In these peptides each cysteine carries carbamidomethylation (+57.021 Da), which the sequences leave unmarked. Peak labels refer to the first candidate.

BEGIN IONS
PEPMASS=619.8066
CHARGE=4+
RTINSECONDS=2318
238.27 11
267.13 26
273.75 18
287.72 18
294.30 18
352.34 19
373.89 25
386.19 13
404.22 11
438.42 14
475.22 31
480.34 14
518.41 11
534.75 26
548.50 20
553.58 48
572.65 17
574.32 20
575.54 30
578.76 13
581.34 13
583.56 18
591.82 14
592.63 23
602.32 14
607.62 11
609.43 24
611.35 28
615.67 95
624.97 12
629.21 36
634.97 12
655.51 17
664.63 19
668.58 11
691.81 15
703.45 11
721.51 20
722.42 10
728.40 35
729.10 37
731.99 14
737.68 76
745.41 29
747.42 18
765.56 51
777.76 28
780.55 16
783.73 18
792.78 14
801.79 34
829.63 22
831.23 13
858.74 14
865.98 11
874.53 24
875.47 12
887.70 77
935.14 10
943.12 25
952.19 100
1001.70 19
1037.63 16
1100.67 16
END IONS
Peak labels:
294.30: y2
480.34: y4
609.43: y5
373.89: y6++
874.53: y7
1100.67: y9
664.63: y11++
721.51: y12++
887.70: y15++
952.19: y16++
1001.70: y17++
737.68: y19+++
267.13: b2
404.22: b3
475.22: b4
238.27: b4++
574.32: b5
287.72: b5++
703.45: b6
352.34: b6++
438.42: b8++
518.41: b9++
575.54: b10++
624.97: b11++
745.41: b13++
865.98: b15++
386.19: b3-H2O
728.40: b19+++ or y6-H2O
801.79: y13++ or b14++
Leading candidate: HEHAVEGDCNVKLLKHEGEFK (confidence 0.99)
Calculated mass: 2475.1965 Da; Precursor mass error: +0.3 ppm; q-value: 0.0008; From protein: Alpha-2-HS-glycoprotein (AHSG, A0A6J0V3W9); Location: 107-127; Taxon: Pogona vitticeps; Measured neutral mass: 2475.197 Da

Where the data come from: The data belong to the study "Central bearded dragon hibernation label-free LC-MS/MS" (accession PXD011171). The sample was prepared from Pogona vitticeps. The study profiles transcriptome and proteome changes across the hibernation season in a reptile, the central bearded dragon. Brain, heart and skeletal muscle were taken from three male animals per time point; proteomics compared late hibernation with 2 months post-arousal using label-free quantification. Proteins were cut into peptides with trypsin. Mass spectrometer used: Orbitrap Fusion Lumos. The fragment scans are low resolution (about ±0.5 m/z).